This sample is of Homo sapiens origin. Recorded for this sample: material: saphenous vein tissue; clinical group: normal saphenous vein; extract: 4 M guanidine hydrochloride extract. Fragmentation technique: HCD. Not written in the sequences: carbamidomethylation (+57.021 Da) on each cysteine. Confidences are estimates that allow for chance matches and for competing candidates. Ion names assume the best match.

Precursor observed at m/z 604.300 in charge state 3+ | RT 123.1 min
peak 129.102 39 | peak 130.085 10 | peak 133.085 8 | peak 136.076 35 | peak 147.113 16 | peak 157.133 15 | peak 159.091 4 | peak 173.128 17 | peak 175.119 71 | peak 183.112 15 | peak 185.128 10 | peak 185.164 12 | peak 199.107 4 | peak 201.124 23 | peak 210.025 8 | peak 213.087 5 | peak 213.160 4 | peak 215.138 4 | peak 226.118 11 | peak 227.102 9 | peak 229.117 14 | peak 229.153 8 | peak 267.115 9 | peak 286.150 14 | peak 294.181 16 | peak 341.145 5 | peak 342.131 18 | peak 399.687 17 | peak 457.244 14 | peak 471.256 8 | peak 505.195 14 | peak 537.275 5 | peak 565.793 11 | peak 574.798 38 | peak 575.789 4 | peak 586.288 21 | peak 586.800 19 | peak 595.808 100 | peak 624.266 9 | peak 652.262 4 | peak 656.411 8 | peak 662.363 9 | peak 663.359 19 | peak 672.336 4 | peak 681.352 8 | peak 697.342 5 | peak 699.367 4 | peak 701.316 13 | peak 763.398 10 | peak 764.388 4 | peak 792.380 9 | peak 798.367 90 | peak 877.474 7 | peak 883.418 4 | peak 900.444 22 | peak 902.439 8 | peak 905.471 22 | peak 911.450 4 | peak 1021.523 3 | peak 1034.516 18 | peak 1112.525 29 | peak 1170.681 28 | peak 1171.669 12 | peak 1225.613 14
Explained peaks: y(1) 147.113, y(2) 294.181, y(3) 457.244, y(5) 701.316, y(6) 798.367, y(6)²⁺ 399.687, y(7) 911.450, y(9) 1112.525, b(2) 229.117, b(5) 586.288, b(6) 699.367, b(8) 900.444, b(11) 1225.613, y(1)-H2O 129.102, y(1)-NH3 130.085, b(6)-H2O 681.352, b(8)-NH3 883.418, a(2) 201.124, internal-PDE 342.131, internal-N(+0.98)NKI 471.256, internal-PDEY 505.195, internal-PDEYF 652.262, Y immonium 136.076
Leading candidate: LDN(+0.98)NKISNIPDEYFK
P(correct): 0.50
Other contenders: LDNN(+0.98)KISNIPDEYFK 0.50
Protein: Lumican (LUM, P51884)
Taxon: Homo sapiens